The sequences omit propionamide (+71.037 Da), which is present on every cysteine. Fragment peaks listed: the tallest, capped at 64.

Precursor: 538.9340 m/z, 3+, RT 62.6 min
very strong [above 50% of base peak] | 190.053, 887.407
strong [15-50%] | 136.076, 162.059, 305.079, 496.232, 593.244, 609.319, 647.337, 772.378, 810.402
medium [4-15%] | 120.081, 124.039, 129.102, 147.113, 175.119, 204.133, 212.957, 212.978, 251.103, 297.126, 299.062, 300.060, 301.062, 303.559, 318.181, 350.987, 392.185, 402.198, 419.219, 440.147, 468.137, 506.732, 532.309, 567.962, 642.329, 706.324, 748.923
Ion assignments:
y1-18 129.102
imm(Y) 136.076
y1 147.113
y2 204.133
y3 318.181
int YDI 392.185
y4-17 402.198
y4 419.219
y5 532.309
b6 593.244
b7-64 642.329
y6 647.337
b7 706.324
y7 810.402
Sequence: GAM(ox)GIM(ox)LVYDITNGK - 99%
Precursor error: +0.5 ppm
Share of listed intensity explained: 27%
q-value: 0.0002
Source protein: small monomeric GTPase (RAB10, A6QLS9)
Location: 81-95
Taxon: Bos taurus
Measured neutral mass: 1613.780 Da

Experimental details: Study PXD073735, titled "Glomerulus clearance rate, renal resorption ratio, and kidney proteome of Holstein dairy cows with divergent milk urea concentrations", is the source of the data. organism=Bos taurus. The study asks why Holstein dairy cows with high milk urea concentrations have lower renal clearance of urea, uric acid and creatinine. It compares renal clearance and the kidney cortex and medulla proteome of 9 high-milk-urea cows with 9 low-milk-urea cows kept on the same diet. Recorded for this sample: strain: German Holstein; material: kidney cortex and medulla; medium: total mixed ration, 15% crude protein. The peptides come from proteins digested with trypsin. The mass spectrometer used for acquisition was Q Exactive HF.